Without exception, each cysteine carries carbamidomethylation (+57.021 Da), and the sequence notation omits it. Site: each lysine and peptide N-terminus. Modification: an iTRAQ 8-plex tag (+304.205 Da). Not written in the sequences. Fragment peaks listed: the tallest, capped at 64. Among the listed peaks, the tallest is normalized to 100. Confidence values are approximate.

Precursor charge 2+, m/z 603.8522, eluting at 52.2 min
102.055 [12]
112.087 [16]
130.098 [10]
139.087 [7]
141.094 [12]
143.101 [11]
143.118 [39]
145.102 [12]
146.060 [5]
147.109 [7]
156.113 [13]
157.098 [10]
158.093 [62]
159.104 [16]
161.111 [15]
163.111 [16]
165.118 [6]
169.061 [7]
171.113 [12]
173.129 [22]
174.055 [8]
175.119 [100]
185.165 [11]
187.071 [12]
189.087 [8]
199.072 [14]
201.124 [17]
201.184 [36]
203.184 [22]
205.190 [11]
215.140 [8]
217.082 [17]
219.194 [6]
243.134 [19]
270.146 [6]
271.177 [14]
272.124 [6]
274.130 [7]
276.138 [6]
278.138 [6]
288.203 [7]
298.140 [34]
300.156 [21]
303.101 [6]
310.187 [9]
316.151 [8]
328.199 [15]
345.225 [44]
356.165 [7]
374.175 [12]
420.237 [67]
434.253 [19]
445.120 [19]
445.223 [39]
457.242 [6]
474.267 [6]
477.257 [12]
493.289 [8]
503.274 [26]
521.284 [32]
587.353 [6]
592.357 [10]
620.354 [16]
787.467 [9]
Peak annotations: 175.119 is y1, 288.203 is y2, 345.225 is y3, 474.267 is y4, 587.353 is y5, 787.467 is y7, 420.237 is b1, 521.284 is b2, 620.354 is b3, 158.093 is y1-NH3, 271.177 is y2-NH3, 328.199 is y3-NH3, 457.242 is y4-NH3, 503.274 is b2-H2O, 493.289 is a2, 592.357 is a3, 300.156 is int IEG, 102.055 is imm E, 112.087 is imm R-NH3
Sequence: DTVIEGLR - 99%
Modifications: only the fixed ones | Monoisotopic mass: 1205.6923 Da | Backbone bonds with an ion: 7 of 7 | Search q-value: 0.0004 | Protein: 1-acylglycerol-3-phosphate O-acyltransferase 3 (Predicted), isoform CRA_b (Agpat3, A6JK33) | Measured neutral mass: 1205.690 Da | Stretches of unproven order: none

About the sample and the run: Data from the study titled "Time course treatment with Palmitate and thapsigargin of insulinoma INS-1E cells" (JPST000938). The specimen is from Rattus rattus. Recorded for this sample: material: INS-1E insulinoma cells; strain: INS-1E. The digesting enzyme was trypsin. Fragment spectra were generated by HCD and measured on LTQ Orbitrap Velos.